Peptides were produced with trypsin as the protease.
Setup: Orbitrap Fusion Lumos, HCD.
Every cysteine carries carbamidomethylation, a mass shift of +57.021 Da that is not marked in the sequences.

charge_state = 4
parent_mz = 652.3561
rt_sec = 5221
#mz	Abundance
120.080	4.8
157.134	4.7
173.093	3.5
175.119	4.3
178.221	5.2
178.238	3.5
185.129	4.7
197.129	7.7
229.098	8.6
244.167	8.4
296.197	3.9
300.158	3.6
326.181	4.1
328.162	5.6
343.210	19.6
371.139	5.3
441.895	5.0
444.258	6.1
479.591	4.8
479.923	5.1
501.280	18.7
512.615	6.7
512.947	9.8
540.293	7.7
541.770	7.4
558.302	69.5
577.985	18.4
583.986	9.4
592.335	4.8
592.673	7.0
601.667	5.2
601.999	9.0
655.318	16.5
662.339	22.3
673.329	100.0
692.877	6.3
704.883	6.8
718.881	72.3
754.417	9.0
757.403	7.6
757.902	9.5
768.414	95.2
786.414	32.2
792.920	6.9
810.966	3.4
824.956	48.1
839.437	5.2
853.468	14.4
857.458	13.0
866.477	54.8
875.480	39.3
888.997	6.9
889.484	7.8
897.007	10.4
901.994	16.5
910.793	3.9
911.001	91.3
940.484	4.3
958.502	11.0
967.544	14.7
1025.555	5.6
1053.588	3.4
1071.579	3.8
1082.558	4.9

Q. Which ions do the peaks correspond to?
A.
- 157.13: a2
- 173.09: internal-TA
- 175.12: y1
- 185.13: b2
- 300.16: b3
- 326.18: y3-NH3
- 328.16: y7-H2O²⁺
- 343.21: y3
- 441.90: b11³⁺
- 444.26: y4
- 479.59: b12³⁺
- 479.92: b12³⁺ isotope
- 501.28: y5
- 512.62: b13³⁺
- 512.95: b13³⁺ isotope
- 540.29: y6-H2O
- 541.77: b9²⁺
- 558.30: y6
- 583.99: b15³⁺
- 655.32: y7-H2O
- 662.34: b11²⁺
- 673.33: y7
- 718.88: b12²⁺
- 768.41: b13²⁺
- 786.41: y8
- 824.96: b14²⁺
- 839.44: y9-H2O
- 857.46: y9
- 866.48: b15-H2O²⁺
- 875.48: b15²⁺
- 901.99: b16-H2O²⁺
- 911.00: b16²⁺
- 940.48: y10-H2O
- 958.50: y10
- 967.54: b17²⁺
- 1071.58: y11

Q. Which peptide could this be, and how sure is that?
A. ALDREREPDLQLVLTALDGGTPAR - 99%

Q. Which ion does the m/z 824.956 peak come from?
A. m/z 824.956 is labelled b14²⁺, which refers to the first 14 residues (ALDREREPDLQLVL), charge 2+.